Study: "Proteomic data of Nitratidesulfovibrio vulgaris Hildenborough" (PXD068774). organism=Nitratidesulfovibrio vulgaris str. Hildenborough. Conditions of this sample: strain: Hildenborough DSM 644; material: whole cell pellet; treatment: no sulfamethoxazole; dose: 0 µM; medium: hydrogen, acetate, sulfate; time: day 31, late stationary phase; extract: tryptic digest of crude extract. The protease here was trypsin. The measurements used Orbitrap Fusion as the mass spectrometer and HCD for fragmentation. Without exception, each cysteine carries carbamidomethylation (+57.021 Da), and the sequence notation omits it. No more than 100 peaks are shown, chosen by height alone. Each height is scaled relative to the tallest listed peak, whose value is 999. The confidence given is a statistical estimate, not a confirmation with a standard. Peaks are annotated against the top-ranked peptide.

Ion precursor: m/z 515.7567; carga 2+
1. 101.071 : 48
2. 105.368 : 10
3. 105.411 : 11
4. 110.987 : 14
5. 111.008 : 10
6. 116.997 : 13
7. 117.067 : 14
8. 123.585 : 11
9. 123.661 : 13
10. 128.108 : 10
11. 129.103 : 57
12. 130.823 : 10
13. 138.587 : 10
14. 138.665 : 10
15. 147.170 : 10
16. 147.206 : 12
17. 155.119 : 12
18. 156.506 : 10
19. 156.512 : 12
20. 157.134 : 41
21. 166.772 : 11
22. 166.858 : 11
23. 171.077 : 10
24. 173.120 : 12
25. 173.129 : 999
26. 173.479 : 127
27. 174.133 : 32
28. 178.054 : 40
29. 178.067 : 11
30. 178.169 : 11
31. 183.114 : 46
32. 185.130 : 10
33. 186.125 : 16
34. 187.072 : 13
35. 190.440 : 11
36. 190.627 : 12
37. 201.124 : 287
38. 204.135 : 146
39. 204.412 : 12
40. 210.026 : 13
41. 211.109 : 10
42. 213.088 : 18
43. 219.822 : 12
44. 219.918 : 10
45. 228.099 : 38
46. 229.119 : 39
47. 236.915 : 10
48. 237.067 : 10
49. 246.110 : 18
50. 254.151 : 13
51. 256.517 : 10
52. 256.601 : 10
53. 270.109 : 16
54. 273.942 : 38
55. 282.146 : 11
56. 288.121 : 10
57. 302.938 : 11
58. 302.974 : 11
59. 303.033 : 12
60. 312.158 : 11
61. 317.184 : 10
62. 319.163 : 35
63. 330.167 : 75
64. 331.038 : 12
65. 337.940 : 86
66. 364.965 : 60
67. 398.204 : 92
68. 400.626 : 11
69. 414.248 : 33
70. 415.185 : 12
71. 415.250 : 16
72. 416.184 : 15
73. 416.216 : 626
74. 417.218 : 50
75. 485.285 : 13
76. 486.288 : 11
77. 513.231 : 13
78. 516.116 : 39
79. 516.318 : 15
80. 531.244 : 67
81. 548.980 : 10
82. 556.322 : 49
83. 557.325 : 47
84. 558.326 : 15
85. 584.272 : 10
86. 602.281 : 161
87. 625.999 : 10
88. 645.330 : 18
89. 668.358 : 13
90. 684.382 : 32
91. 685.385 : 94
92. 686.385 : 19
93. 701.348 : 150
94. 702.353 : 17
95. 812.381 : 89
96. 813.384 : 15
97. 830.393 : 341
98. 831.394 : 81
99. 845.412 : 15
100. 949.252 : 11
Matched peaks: 204.135: y2, 319.163: y3, 416.216: y4, 531.244: y5, 602.281: y6, 701.348: y7, 830.393: y8, 201.124: b2, 330.167: b3, 129.103: y1-18, 186.125: y2-18, 398.204: y4-18, 513.231: y5-18, 584.272: y6-18, 812.381: y8-18, 183.114: b2-18, 312.158: b3-18, 173.129: a2, 187.072: AD internal, 211.109: VE-18 internal, 213.088: DP internal, 229.119: VE internal, 270.109: PDG internal, 415.185: EVAD internal, 174.133: a2 isotope, 417.218: y4 isotope, 702.353: y7 isotope, 813.384: y8-18 isotope, 831.394: y8 isotope
Putative peptide: TVEVADPDGK [secure, 99%]
Modified residues: none | Formula: C43H71N11O18 | Precursor error: +1.0 ppm | Explained intensity: 71% | Backbone bonds with an ion: 7 of 9 | Protein match: Peptidase, M16 family, putative (DVU_2379, Q729H2) | Protein positions: 789-798 | Species: Nitratidesulfovibrio vulgaris | Precursor neutral mass: 1029.499 Da